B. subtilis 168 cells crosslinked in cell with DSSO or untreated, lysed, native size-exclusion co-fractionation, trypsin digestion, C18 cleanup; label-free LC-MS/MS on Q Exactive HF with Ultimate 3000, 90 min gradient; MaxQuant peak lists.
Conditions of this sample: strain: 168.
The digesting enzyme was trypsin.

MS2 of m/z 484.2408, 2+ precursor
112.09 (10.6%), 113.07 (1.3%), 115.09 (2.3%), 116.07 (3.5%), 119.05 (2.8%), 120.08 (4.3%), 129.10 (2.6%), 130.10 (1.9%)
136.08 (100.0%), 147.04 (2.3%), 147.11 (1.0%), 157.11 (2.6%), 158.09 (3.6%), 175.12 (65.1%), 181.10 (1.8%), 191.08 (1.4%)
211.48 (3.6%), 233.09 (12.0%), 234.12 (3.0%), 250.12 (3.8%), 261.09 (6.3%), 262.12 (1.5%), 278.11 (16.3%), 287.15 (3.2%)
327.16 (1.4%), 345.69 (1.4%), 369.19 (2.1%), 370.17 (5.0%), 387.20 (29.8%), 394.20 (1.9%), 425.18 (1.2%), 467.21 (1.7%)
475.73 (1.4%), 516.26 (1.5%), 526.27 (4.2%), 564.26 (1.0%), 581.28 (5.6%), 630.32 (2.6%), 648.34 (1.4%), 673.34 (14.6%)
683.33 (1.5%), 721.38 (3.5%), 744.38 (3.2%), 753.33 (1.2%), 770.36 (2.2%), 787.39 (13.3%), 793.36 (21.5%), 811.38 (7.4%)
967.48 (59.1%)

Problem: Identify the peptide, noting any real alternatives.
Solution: YNFRPDR (0.90)

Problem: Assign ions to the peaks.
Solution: imm R-NH3 = 112.09, imm F = 120.08, imm Y = 136.08, y1-H2O = 157.11, y1-NH3 = 158.09, y1 = 175.12, internal NF-CO = 234.12, a2 = 250.12, b2-NH3 = 261.09, internal NF = 262.12, b2 = 278.11, y5++ = 345.69, y3-H2O = 369.19, y3-NH3 = 370.17, y3 = 387.20, y6-NH3++ = 394.20, b3 = 425.18, precursor-NH3++ = 475.73, internal FRPD = 516.26, y4-NH3 = 526.27, b4-NH3 = 564.26, b4 = 581.28, y5-NH3 = 673.34, y6-NH3 = 787.39, b6 = 793.36, precursor = 967.48